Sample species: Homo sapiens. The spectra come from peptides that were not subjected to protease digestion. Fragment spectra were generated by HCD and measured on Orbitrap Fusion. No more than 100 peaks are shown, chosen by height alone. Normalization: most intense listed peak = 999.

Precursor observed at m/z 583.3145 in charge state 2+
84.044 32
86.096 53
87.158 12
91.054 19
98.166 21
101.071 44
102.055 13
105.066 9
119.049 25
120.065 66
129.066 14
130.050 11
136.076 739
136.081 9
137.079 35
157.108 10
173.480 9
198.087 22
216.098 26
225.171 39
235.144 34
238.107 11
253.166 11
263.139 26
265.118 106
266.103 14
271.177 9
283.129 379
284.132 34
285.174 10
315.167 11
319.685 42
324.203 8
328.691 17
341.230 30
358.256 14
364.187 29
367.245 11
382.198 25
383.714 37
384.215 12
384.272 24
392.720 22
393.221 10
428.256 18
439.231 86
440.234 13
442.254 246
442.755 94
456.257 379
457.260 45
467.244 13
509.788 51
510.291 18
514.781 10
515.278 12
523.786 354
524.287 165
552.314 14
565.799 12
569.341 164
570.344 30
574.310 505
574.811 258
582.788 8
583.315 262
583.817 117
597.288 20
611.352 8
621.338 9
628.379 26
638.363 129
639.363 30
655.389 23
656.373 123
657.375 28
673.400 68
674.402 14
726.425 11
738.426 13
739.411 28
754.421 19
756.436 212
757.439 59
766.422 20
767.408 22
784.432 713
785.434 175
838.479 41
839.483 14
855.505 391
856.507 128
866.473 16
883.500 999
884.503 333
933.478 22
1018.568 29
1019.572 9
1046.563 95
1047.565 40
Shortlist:
  RIADISQVYT 0.99
Mods: none
Formula: C51H84N14O17
Error: +0.5 ppm
Explained intensity: 93%
Backbone bonds with an ion: 7 of 9
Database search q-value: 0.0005
Protein: Proteasome subunit alpha type-6 (PSMA6, P60900)
Protein's organism: Homo sapiens
Marked peaks: 120.07 (y_1), 283.13 (y_2), 382.20 (y_3), 597.29 (y_5), 341.23 (b_3), 456.26 (b_4), 569.34 (b_5), 285.17 (b_5²⁺), 656.37 (b_6), 328.69 (b_6²⁺), 784.43 (b_7), 392.72 (b_7²⁺), 883.50 (b_8), 442.25 (b_8²⁺), 1046.56 (b_9), 523.79 (b_9²⁺), 102.06 (y_1-H2O), 265.12 (y_2-H2O), 364.19 (y_3-H2O), 253.17 (b_2-NH3), 324.20 (b_3-NH3), 439.23 (b_4-NH3), 552.31 (b_5-NH3), 638.36 (b_6-H2O), 319.69 (b_6-H2O²⁺), 766.42 (b_7-H2O), 767.41 (b_7-NH3), 383.71 (b_7-H2O²⁺), 866.47 (b_8-NH3), 514.78 (b_9-H2O²⁺), 628.38 (a_6), 756.44 (a_7), 855.51 (a_8), 1018.57 (a_9), 574.31 (precursor-H2O²⁺), 583.32 (precursor²⁺), 198.09 (internal-SQ-H2O), 216.10 (internal-SQ), 235.14 (internal-VY-CO), 263.14 (internal-VY), 315.17 (internal-SQV), 84.04 (imm Q-NH3), 86.10 (imm L/I), 101.07 (imm Q), 136.08 (imm Y), 137.08 (imm Y M+1), 284.13 (y_2 M+1), 384.22 (b_7-H2O²⁺ M+1), 393.22 (b_7²⁺ M+1), 440.23 (b_4-NH3 M+1), 442.76 (b_8²⁺ M+1), 457.26 (b_4 M+1), 515.28 (b_9-H2O²⁺ M+1), 524.29 (b_9²⁺ M+1), 570.34 (b_5 M+1), 574.81 (precursor-H2O²⁺ M+1), 583.82 (precursor²⁺ M+1), 639.36 (b_6-H2O M+1), 657.38 (b_6 M+1), 757.44 (a_7 M+1), 785.43 (b_7 M+1), 856.51 (a_8 M+1), 884.50 (b_8 M+1), 1019.57 (a_9 M+1), 1047.57 (b_9 M+1)